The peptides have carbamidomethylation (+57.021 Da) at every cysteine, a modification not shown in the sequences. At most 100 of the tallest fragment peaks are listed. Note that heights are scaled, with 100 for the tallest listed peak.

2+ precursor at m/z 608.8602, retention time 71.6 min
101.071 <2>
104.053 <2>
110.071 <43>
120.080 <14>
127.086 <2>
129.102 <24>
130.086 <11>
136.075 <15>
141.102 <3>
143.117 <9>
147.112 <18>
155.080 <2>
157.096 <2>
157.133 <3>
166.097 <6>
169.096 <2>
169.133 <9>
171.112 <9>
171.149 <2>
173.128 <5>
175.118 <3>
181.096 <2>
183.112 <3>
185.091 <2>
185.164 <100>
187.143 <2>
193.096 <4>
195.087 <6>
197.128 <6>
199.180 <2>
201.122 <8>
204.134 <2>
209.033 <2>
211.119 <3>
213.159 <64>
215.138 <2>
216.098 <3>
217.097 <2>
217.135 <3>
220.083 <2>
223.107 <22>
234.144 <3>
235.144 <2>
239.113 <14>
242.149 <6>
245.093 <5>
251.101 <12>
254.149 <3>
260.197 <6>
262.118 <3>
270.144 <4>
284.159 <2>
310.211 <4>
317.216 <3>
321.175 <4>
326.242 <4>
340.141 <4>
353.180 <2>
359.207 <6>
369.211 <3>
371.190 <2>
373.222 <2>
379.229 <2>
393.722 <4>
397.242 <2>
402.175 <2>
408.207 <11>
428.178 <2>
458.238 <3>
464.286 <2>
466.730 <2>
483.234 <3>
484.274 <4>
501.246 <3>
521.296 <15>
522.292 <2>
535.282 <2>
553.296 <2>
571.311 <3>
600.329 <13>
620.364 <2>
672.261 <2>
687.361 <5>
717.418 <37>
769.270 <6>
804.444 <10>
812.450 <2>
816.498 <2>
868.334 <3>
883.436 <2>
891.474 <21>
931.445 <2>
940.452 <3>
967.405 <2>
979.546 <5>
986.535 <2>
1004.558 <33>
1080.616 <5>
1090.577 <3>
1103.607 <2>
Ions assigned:
mz,ion
147.112,y1 +K
234.144,y2 +S
321.175,y3 +S
408.207,y4 +S
521.296,y5 +L
620.364,y6 +V
717.418,y7 +P
359.207,y7(2+)
804.444,y8 +S
891.474,y9 +S
1004.558,y10 +L
213.159,b2 +IV
326.242,b3 +L
129.102,y1-18
130.086,y1-17
393.722,y8-18(2+)
185.164,a2
157.096,int. SP-28
169.133,int. PV-28
173.128,int. LS-28
183.112,int. LS-18
185.091,int. SP
197.128,int. PV
201.122,int. LS
284.159,int. SPV
310.211,int. PVL
371.190,int. SSPV
397.242,int. SPVL
484.274,int. PVLSS
Match: IVLSSPVLSSSK
Reliability: 99%
Modifications: none
Elemental formula: C54H97N13O18
Theoretical neutral mass: 1215.7075 Da
Share of listed intensity explained: 56%
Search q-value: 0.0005
Observed mass: 1215.706 Da
Stretches of unproven order: I1-V2

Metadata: The protease here was trypsin. Acquired on Q Exactive with HCD.